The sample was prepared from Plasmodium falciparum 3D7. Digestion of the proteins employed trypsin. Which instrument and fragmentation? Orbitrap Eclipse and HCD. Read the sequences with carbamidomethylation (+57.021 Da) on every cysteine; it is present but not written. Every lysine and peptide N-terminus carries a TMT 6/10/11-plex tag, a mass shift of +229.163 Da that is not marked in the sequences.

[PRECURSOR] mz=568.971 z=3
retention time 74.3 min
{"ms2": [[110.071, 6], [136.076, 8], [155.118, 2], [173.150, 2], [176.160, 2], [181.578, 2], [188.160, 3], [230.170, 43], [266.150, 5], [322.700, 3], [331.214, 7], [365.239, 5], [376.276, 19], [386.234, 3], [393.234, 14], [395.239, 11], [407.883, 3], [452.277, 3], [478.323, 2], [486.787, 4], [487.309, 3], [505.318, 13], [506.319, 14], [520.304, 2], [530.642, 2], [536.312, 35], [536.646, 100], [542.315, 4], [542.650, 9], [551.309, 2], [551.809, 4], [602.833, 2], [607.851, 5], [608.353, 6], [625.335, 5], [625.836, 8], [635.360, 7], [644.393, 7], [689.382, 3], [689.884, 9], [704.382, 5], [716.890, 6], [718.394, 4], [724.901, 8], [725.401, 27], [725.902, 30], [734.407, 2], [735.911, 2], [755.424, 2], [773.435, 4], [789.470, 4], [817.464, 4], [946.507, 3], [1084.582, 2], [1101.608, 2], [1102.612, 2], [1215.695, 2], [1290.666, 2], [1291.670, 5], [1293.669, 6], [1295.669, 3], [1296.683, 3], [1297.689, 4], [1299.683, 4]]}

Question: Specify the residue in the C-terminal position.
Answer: Residue: lysine (K).

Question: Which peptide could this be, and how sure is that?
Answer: YIES(ph)LEREK 0.99

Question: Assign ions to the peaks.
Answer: 136.076 [immonium Y], 230.170 [whole tag], 322.700 [y3-NH3 2+], 331.214 [y3 2+], 365.239 [a1], 376.276 [y1], 393.234 [b1], 452.277 [y5 2+], 478.323 [a2], 486.787 [y6-H3PO4 2+], 487.309 [y2-H2O], 505.318 [y2], 506.319 [b2], 536.312 [precursor-H3PO4 3+], 551.309 [y7-H3PO4 2+], 551.809 [b7-H3PO4 2+], 607.851 [y8-H3PO4 2+], 608.353 [y8-H3PO4 2+ 13C], 635.360 [b3], 644.393 [y3-NH3], 704.382 [b4-H3PO4], 773.435 [y4-NH3], 817.464 [b5-H3PO4], 946.507 [b6-H3PO4], 1101.608 [y7-H3PO4], 1102.612 [b7-H3PO4]

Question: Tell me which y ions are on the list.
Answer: y1, y2, y3 and y5.

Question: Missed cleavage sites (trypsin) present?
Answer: The sequence shows 1: after R7.

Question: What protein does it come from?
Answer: PUB domain-containing protein, putative (PF3D7_0931400, C0H579), residues 151 to 159.

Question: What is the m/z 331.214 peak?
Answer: The signal at m/z 331.214 is annotated y3 2+: the last 3 residues (REK), charge 2+.